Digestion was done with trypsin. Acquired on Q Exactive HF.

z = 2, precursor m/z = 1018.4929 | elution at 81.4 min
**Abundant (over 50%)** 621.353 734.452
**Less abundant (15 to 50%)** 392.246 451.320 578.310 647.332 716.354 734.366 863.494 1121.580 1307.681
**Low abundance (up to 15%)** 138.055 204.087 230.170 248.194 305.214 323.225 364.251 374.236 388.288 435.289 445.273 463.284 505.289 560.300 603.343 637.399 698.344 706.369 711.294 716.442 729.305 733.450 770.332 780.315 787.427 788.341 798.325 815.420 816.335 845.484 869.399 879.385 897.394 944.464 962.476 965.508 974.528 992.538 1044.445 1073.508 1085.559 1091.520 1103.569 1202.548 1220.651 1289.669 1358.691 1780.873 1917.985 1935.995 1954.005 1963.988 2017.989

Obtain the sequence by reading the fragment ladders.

Precursor neutral mass is 2034.971 Da (m/z 1018.4929, charge state 2+).

Reading the y ions from the C-terminus, with water plus a proton (19.018) as the start:
y1 451.320: +432.302 = K(+304.21)
y2 637.399: +186.079 = W
y3 734.452: +97.053 = P
y4 863.494: +129.042 = E
y5 992.538: +129.044 = E
y6 1121.580: +129.042 = E
y7 1220.651: +99.071 = V
y8 1307.681: +87.030 = S
Remaining mass between the last y ion and MH+: 728.30 = an unassigned stretch

Series: b; read from: N-terminus; start: a proton (1.007):
b1 392.246: +391.239 = S with the terminal +304.21
b2 463.284: +71.038 = A
b3 578.310: +115.026 = D
b4 729.305: +150.995 = C(+47.98)
b5 816.335: +87.030 = S
b7 1044.445: +228.110 = a gap that fits D + L/I, or E + V, or M + P (order open)

Matched peptide: (tmtpro)-SADC(triox)SVEEEPWK(tmtpro). Calculated mass: 2034.970 Da.

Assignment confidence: probable
Fragment ions: intact tag = 305.214; a1 = 364.251; b1 = 392.246; a2 = 435.289; b2-H2O = 445.273; y1 = 451.320; b2 = 463.284; b3-H2O = 560.300; b3 = 578.310; y2 = 637.399; b4-H2O = 711.294; y3-H2O = 716.442; b4 = 729.305; y3 = 734.452; a5 = 788.341; b5-H2O = 798.325; b5 = 816.335; y4-H2O = 845.484; y4 = 863.494; b6-H2O = 897.394; y5-H2O = 974.528; y5 = 992.538; b7 = 1044.445; y6-H2O = 1103.569; y6 = 1121.580; y7 = 1220.651; y8-H2O = 1289.669; y8 = 1307.681